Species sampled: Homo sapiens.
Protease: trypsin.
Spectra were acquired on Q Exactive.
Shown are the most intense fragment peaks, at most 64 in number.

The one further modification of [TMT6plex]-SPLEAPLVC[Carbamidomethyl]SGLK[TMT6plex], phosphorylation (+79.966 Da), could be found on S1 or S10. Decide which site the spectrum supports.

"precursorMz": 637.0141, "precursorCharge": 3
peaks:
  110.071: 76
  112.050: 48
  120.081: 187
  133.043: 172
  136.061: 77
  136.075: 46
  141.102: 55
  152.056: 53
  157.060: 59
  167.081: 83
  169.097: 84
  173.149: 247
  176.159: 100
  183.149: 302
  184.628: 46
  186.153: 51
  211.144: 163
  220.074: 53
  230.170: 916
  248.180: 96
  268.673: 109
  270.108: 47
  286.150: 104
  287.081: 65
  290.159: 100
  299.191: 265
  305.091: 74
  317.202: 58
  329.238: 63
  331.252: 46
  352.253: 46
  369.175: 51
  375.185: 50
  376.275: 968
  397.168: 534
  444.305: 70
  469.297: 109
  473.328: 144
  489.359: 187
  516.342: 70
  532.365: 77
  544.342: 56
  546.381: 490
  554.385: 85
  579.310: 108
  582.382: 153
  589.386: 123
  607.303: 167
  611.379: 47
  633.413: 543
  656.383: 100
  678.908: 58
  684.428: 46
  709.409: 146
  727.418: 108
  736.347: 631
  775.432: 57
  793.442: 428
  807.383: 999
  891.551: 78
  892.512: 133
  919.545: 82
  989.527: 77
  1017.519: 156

S1 carries the modification: [TMT6plex]-S[Phospho]PLEAPLVC[Carbamidomethyl]SGLK[TMT6plex]. y4 at 633.413, b4 at 736.347 and b5 at 807.383 will fit S1 but will not fit S10.

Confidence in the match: confident
Labelled peaks:
  133.043 immonium C(cam)
  141.102 AP-CO internal
  169.097 AP internal
  183.149 PL-CO internal
  211.144 PL internal
  230.170 tag ion
  287.081 C[Carbamidomethyl]SG-H2O internal
  305.091 C[Carbamidomethyl]SG internal
  369.175 a1
  376.275 y1
  397.168 b1
  489.359 y2
  546.381 y3
  579.310 a3
  607.303 b3
  633.413 y4
  709.409 b5-H3PO4
  736.347 b4
  775.432 y5-H2O
  793.442 y5
  807.383 b5
  892.512 y6
  919.545 b7-H3PO4
  989.527 a7
  1017.519 b7